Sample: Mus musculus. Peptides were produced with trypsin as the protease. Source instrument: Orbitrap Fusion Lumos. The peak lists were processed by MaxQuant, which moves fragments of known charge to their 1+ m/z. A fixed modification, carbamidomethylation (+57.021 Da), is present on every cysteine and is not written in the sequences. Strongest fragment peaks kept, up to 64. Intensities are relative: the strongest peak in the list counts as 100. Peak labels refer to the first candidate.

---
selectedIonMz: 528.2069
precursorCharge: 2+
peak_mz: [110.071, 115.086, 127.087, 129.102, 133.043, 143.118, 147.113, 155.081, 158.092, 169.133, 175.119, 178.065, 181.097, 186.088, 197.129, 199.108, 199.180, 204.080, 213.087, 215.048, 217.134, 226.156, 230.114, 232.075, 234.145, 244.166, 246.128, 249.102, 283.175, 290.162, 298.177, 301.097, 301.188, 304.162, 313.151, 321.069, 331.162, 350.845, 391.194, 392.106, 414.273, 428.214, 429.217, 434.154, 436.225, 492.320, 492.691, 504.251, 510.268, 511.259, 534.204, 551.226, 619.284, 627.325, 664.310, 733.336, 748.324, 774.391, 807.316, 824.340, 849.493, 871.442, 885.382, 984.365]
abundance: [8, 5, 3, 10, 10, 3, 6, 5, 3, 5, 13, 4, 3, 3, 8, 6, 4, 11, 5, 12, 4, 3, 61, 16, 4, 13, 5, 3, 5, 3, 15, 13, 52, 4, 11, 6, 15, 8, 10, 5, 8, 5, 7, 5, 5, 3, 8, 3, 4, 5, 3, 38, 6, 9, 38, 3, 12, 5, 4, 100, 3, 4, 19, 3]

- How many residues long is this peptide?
  A total of 8 residues.

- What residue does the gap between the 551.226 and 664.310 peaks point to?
  The spacing of 113.084 matches leucine or isoleucine (L/I), whose residue mass is 113.084.

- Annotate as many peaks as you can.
  y1 +R 175.12, y2 +E 304.16, y3 +S 391.19, y4 +C 551.23, y5 +L 664.31, y6 +C 824.34, y7 +C 984.37, y7++ 492.69, b2 +AC 232.08, b3 +C 392.11, y1-NH3 158.09, y4-NH3 534.20, y6-NH3 807.32, a2 204.08, internal CCL 434.15, C(cam) immonium 133.04

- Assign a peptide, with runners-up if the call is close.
  1) ACCLCSER (prob. 99%)

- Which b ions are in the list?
  b2 and b3.

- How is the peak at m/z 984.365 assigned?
  The ion y7 gives the peak at m/z 984.365; it corresponds to the last 7 residues (CCLCSER), charge 1+.